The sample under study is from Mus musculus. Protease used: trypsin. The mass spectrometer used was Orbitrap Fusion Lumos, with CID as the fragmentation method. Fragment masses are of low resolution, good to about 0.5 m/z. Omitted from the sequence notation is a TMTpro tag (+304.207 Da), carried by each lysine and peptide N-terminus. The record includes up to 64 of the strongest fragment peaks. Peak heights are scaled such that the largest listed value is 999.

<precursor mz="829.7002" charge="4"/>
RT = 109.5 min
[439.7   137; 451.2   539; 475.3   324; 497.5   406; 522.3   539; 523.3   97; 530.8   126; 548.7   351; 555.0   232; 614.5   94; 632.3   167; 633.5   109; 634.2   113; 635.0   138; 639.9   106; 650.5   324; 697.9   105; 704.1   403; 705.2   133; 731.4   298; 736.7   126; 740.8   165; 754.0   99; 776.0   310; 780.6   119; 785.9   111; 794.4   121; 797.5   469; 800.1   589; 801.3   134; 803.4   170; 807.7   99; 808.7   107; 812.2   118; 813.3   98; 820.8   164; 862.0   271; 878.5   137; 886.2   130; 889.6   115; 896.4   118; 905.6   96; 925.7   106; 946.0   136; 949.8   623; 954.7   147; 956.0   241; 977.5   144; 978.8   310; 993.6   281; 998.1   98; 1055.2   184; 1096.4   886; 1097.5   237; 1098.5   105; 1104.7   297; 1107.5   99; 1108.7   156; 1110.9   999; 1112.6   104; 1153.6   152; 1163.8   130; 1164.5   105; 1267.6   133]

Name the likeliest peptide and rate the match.
* VIDVFAM(+15.99)PQSGTGVSVEAVDPVFQAK (prob. 0.99)

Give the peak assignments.
- y1, 451.2
- y2, 522.3
- y3, 650.5
- y4, 797.5
- y5, 896.4
- y6, 993.6
- y6++, 497.5
- y7, 1108.7
- y7++, 555.0
- y9++, 639.9
- y11++, 754.0
- y16++, 954.7
- y17++, 998.1
- y19++, 1110.9
- b3, 632.3
- b4, 731.4
- b5, 878.5
- b7, 1096.4
- b14++, 862.0
- b15++, 905.6
- b18++, 1055.2
- b19++, 1104.7
- y2 13C, 523.3
- b7 13C, 1097.5

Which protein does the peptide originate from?
26S proteasome non-ATPase regulatory subunit 14 (Psmd14, O35593), residues 69 to 94.

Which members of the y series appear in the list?
y1, y2, y3, y4, y5, y6, y7, y9, y11, y16, y17 and y19.